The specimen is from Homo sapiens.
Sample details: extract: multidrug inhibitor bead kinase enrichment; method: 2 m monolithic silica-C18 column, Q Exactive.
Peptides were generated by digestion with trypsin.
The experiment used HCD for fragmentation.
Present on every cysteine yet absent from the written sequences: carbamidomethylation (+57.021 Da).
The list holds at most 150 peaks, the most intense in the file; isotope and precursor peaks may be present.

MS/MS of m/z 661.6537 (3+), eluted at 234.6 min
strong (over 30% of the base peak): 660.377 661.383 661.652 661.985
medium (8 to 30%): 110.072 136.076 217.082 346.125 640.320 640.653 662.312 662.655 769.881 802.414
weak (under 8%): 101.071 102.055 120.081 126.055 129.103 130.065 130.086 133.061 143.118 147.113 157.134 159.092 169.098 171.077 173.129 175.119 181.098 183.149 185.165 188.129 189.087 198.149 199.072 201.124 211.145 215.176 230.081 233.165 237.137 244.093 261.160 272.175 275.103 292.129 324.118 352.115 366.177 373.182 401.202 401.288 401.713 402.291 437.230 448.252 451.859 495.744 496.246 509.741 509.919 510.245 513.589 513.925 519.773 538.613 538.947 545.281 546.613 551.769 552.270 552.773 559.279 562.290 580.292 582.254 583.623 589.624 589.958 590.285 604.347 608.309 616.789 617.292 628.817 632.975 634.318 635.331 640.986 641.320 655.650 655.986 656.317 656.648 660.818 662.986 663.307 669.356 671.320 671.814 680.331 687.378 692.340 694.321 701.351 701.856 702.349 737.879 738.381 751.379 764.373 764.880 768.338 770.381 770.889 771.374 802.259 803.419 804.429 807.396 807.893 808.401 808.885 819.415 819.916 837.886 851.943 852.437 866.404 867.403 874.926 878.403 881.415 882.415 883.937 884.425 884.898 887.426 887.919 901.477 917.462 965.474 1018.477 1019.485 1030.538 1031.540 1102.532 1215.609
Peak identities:
661.652	precursor+++
661.985	precursor+++ isotope
217.082	b2
110.072	imm(H)
640.653	precursor-CH4SO+++ isotope
640.320	precursor-CH4SO+++
769.881	y13++
346.125	b3
509.741	b8++
189.087	a2
866.404	y8
640.986	precursor-CH4SO+++ 2nd isotope
770.381	y13++ isotope
175.119	y1
701.351	y12++
510.245	b8++ isotope
551.769	y10++
448.252	y4
701.856	y12++ isotope
737.879	y13-CH4SO++
883.937	y15++
770.889	y13++ 2nd isotope
751.379	y7
867.403	y8 isotope
604.347	y6
881.415	b7
616.789	b10++
582.254	b5
655.650	precursor-H2O+++
655.986	precursor-H2O+++ isotope
608.309	y11++
617.292	b10++ isotope
552.270	y10++ isotope
1018.477	b8
738.381	y13-CH4SO++ isotope
768.338	b6
559.279	b9++
589.958	y15+++ isotope
687.378	y7-CH4SO
901.477	y9-CH4SO
965.474	y9
819.916	y14++ isotope
102.055	imm(E)
819.415	y14++
851.943	y15-CH4SO++
546.613	y14+++
656.317	precursor-H2O+++ 2nd isotope
589.624	y15+++
641.320	precursor-CH4SO+++ 3rd isotope
1215.609	y11
882.415	b7 isotope
159.092	imm(W)
874.926	y15-H2O++
1102.532	y10
519.773	y10-CH4SO++
692.340	y12-H2O++
437.230	internal HWL
656.648	precursor-H2O+++ 3rd isotope
1019.485	b8 isotope
552.773	y10++ 2nd isotope
366.177	internal EVH
669.356	y12-CH4SO++
199.072	b2-H2O
Leading candidate: SEEVHWLHVDM[Oxidation]GVSSVR - near certain
Formula: C85H131N25O28S
Theoretical neutral mass: 1981.9316 Da
Precursor mass error: +3.9 ppm
Cleavages seen: 12 of 16
From protein: Focal adhesion kinase 1 (PTK2, Q05397)
Order not shown by the fragments: S1-E2, G12-V13, S14-V16